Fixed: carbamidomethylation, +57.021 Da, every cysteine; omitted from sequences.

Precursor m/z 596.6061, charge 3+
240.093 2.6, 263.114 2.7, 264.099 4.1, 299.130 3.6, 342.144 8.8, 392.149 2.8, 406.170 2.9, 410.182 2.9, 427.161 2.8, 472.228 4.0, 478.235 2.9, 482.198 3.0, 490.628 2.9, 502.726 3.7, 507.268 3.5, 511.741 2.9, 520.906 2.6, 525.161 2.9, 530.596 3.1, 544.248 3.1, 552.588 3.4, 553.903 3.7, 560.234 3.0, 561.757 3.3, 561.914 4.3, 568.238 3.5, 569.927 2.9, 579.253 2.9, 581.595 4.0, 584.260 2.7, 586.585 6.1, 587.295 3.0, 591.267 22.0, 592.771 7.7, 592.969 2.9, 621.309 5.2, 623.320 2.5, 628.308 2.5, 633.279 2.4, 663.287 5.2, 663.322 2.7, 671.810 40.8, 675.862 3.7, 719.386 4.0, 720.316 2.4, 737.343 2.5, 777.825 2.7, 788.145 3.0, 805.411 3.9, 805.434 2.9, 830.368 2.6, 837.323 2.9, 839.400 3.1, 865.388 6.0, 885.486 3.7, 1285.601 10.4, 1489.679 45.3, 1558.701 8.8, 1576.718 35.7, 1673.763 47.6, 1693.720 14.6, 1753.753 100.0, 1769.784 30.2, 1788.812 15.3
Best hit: NPSFGTYRDENGFQR 99%
Modified residues: none
Theoretical neutral mass: 1786.8023 Da
Matched intensity: 41%
Bonds covered: 9 of 14
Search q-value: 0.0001
Taxon: Caulobacter vibrioides
Order taken from the database: Y7-R8, D9-E10, G12-R15
Peak labels: 507.268 (y4) | 621.309 (y5 +N) | 865.388 (y7 +DE) | 592.771 (y9^2 +YR) | 1285.601 (y10 +T) | 671.810 (y11^2 +G) | 1489.679 (y12 +F) | 1576.718 (y13 +S) | 1673.763 (y14 +P) | 299.130 (b3 +NPS) | 584.260 (b10^2) | 502.726 (y8-NH3^2) | 663.287 (y11-NH3^2) | 1558.701 (y13-H2O)

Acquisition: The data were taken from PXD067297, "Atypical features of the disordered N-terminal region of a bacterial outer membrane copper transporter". Source species: Caulobacter vibrioides NA1000. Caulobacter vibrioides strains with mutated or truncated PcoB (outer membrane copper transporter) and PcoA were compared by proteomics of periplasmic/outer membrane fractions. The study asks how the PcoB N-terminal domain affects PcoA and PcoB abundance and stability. Conditions of this sample: strain: NA1000; medium: PYE. The peptides result from digestion with trypsin. Measurements were performed with timsTOF Pro as the instrument.